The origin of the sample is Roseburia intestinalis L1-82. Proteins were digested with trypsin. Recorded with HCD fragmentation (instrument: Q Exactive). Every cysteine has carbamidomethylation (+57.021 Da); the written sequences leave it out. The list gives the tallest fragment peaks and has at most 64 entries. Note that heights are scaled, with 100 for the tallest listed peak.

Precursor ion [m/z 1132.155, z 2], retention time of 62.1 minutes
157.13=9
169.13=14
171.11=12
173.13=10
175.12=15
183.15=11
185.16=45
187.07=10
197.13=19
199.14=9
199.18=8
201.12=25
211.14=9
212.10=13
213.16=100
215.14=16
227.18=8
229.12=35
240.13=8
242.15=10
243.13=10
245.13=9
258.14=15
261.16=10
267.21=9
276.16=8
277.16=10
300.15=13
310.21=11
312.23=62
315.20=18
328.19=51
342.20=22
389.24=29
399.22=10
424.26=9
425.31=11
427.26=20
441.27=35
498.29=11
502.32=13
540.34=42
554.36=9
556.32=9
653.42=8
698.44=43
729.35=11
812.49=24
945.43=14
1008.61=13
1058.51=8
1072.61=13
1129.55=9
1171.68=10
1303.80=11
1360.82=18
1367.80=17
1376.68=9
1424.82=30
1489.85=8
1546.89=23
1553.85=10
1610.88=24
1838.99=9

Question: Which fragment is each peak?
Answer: b2+ at 213.16, b3+ at 312.23, int VID at 328.19, a2+ at 185.16, y6+ at 698.44, b5+ at 540.34, int ID at 229.12, int VIDI at 441.27, y13+ at 1424.82, y3+ at 389.24, int ID-CO at 201.12, y15+ at 1610.88, y7+ at 812.49, y15-CH4SO+ at 1546.89, int IDI at 342.20, int VVID at 427.26, int PV at 197.13, y13-CH4SO+ at 1360.82, y12+ at 1367.80, int LE-CO at 215.14, y2-H2O+ at 258.14, int PV-CO at 169.13, y4+ at 502.32, y9-CH4SO+ at 1008.61, y9+ at 1072.61, int IGE at 300.15, int NP at 212.10, int IG at 171.11, int PVI at 310.21, y12-CH4SO+ at 1303.80, b4+ at 425.31, int IDIG at 399.22, int LE at 243.13, y10+ at 1171.68, int GE at 187.07, int INPV at 424.26, y17+ at 1838.99, int PVVM[Oxidation]I at 556.32, int VV at 199.14, y2+ at 276.16, b6+ at 653.42, int IL-CO at 199.18, int IL at 227.18

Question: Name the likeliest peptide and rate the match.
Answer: IVVIDIGEGPVVM[Oxidation]INPVILEK, 99%

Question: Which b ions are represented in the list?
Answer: b2, b3, b4, b5 and b6.

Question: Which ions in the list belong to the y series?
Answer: y2, y3, y4, y6, y7, y9, y10, y12, y13, y15 and y17.

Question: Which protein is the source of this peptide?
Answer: Peptide deformylase (def, C7GGL1), residues 63 to 83 (not unique: other genes encoding it, 1).

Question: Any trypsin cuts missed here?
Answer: Missed sites: 0.